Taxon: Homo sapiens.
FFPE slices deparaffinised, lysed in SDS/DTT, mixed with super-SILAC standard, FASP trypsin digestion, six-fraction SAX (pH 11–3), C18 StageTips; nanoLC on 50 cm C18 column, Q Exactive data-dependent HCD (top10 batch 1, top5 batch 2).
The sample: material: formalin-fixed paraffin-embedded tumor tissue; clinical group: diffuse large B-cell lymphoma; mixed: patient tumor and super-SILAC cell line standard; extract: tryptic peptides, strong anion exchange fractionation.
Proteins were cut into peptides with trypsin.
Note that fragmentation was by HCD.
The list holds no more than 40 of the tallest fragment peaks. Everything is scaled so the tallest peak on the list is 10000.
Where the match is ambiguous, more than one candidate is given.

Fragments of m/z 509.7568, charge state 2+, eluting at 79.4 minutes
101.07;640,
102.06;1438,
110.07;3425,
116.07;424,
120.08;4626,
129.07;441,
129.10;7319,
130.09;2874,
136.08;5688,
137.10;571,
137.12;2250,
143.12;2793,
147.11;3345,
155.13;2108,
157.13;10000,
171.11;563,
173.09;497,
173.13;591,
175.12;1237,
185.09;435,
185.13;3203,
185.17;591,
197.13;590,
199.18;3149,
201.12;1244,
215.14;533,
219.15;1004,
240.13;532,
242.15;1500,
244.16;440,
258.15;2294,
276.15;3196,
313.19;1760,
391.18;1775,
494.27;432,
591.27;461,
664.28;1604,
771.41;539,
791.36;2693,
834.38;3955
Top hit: ALGLDSAN(deam)EK, very high
Modified residues: deamidation on N8
Chemical formula: C42H71N11O18
Calculated mass: 1017.4979 Da
Bond coverage: 6 of 9
Protein match: Peptidyl-prolyl cis-trans isomerase FKBP5 (FKBP5, Q13451)
Location: 343-352
Taxon: Homo sapiens
Measured neutral mass: 1017.499 Da
Annotation:
ion	m/z
E immonium	102.06
y1-H2O	129.10
y1-NH3	130.09
internal-LG-CO	143.12
y1	147.11
a2	157.13
internal-LG	171.11
b2	185.13
b3	242.15
y2-H2O	258.15
y2	276.15
y3	391.18
y6	664.28
y8	834.38